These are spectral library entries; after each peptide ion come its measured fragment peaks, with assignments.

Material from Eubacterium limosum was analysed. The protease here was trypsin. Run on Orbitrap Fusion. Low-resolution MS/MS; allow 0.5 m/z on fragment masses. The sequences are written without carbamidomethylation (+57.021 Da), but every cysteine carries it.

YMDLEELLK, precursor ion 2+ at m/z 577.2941
174.17 : 3
183.22 : 3
211.05 : 3
219.12 : 24
220.22 : 3
258.18 : 3
267.11 : 30 [a2]
268.13 : 4
295.20 : 18 [b2]
310.22 : 8
389.39 : 3
410.21 : 8 [b3]
411.13 : 3 [b3 iso1]
477.21 : 3
495.36 : 3
502.46 : 8 [y4]
503.44 : 3 [y4 iso1]
520.94 : 27
522.00 : 6
523.21 : 5
538.36 : 10
539.43 : 5
541.98 : 6
546.90 : 7
551.78 : 4
555.42 : 4
556.55 : 6
557.34 : 6
559.78 : 5
560.47 : 6
565.15 : 4
566.31 : 3
568.64 : 21 [precursor-H2O(2+)]
569.49 : 9
616.43 : 10
631.47 : 12 [y5]
632.44 : 3 [y5 iso1]
652.38 : 9 [b5]
653.42 : 5 [b5 iso1]
688.19 : 4
708.68 : 7
715.45 : 4
731.47 : 8
737.79 : 3
744.50 : 11 [y6]
745.49 : 5 [y6 iso1]
765.48 : 13
766.55 : 6
781.43 : 3 [b6]
844.55 : 12
845.40 : 5
854.74 : 3
859.55 : 100 [y7]
860.54 : 44 [y7 iso1]
861.54 : 11
878.68 : 3
894.47 : 5 [b7]
943.48 : 3
944.66 : 4
953.70 : 4
990.61 : 6 [y8]
991.69 : 5
1007.63 : 8 [b8]
1008.55 : 3 [b8 iso1]
Chance of being right: 0.99

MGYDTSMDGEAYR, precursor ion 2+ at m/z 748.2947
303.25 : 11
338.20 : 10 [y2]
343.22 : 12
409.31 : 13 [y3]
432.39 : 15
440.24 : 11
458.26 : 15
461.23 : 17
467.24 : 11 [b4]
503.33 : 20
559.30 : 9
568.26 : 12 [b5]
574.33 : 14
595.37 : 19 [y5]
605.30 : 14
617.50 : 16
633.08 : 20
641.86 : 37
642.47 : 11
645.44 : 9
654.43 : 12 [y11(2+)]
682.60 : 9
688.38 : 34
689.39 : 16
690.32 : 10
695.01 : 9
696.09 : 17
706.57 : 9
710.39 : 37 [y6]
713.21 : 73
713.95 : 13
722.18 : 15
730.18 : 42
730.95 : 18
732.41 : 24
738.84 : 33
739.59 : 100 [precursor-H2O(2+)]
768.36 : 9 [b7-H2O]
789.47 : 44
790.43 : 24
831.46 : 10
841.37 : 26 [y7]
842.39 : 10 [y7 iso1]
890.51 : 72
891.51 : 37
901.31 : 13 [b8]
928.45 : 48 [y8]
929.44 : 16 [y8 iso1]
994.56 : 12
1029.45 : 30 [y9]
1030.52 : 14 [y9 iso1]
1035.60 : 16
1037.59 : 52
1038.58 : 22
1144.50 : 21 [y10]
1145.64 : 11 [y10 iso1]
1152.69 : 26
1153.63 : 10
1154.56 : 21
1192.65 : 9
1267.68 : 14
1282.63 : 11
1348.68 : 22
1349.62 : 15
Chance of being right: 0.99

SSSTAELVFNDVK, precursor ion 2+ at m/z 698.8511
213.07 : 5
326.25 : 9
361.32 : 6
427.26 : 18
452.15 : 11
475.32 : 19 [y4]
476.29 : 5 [y4 iso1]
485.99 : 12
489.56 : 19
532.32 : 5
536.45 : 10
558.15 : 100
558.98 : 35
563.25 : 7 [b6]
595.98 : 5
602.95 : 6 [y11-H2O(2+)]
612.04 : 9 [y11(2+)]
622.36 : 49 [y5]
623.47 : 18 [y5 iso1]
640.35 : 9
645.11 : 6
646.03 : 7
658.53 : 16
659.40 : 13
663.49 : 15
664.11 : 14
672.03 : 20
673.01 : 7
676.37 : 10 [b7]
680.74 : 18
681.54 : 15
686.55 : 6
689.29 : 7
690.13 : 35 [precursor-H2O(2+)]
691.05 : 7
721.41 : 26 [y6]
722.41 : 8 [y6 iso1]
739.38 : 7
757.48 : 13 [b8-H2O]
775.46 : 18 [b8]
834.52 : 15 [y7]
835.55 : 6 [y7 iso1]
849.43 : 5
869.33 : 5
902.63 : 7
904.60 : 6 [b9-H2O]
922.51 : 10 [b9]
963.57 : 21 [y8]
964.44 : 12 [y8 iso1]
970.62 : 49
971.60 : 18
977.47 : 23
978.49 : 32
979.49 : 17
1034.63 : 5 [y9]
1071.66 : 20
1072.65 : 8
1114.65 : 8
1115.62 : 12
1116.62 : 7
1151.55 : 6 [b11]
1190.68 : 5
1250.69 : 11 [b12]
1251.71 : 5 [b12 iso1]
Chance of being right: 0.99

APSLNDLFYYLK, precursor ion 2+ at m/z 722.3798
423.32 : 25 [y3]
466.53 : 17
501.45 : 14
508.47 : 15
512.58 : 11
514.43 : 15
515.48 : 14
523.24 : 13
534.77 : 11
568.76 : 13
579.50 : 23
586.43 : 77 [y4]
587.41 : 14 [y4 iso1]
598.40 : 29 [b6]
610.59 : 12
622.94 : 24
629.61 : 90
635.00 : 26
637.08 : 19
638.45 : 14 [y10(2+)]
665.33 : 14
680.14 : 17
686.97 : 100 [y11(2+)]
687.78 : 17
692.05 : 25
693.51 : 13
695.62 : 39
712.74 : 57
713.56 : 30
726.11 : 15
733.40 : 60 [y5]
734.17 : 17
787.20 : 17
795.05 : 28
811.43 : 11
825.68 : 34
841.57 : 12
844.03 : 13
845.32 : 36
846.42 : 41 [y6]
848.58 : 35
894.56 : 14
895.49 : 11
896.98 : 11
916.87 : 18
948.46 : 16
953.59 : 13
957.49 : 11
961.51 : 11 [y7]
962.67 : 17
968.52 : 21
981.73 : 15
1021.45 : 21 [b9]
1075.53 : 74 [y8]
1076.53 : 32 [y8 iso1]
1149.90 : 12
1167.57 : 10 [b10-NH3]
1188.58 : 15 [y9]
1189.60 : 29
1275.79 : 30 [y10]
1276.73 : 31 [y10 iso1]
1279.63 : 14 [b11-H2O]
1285.76 : 12
1297.72 : 20 [b11]
Chance of being right: 0.99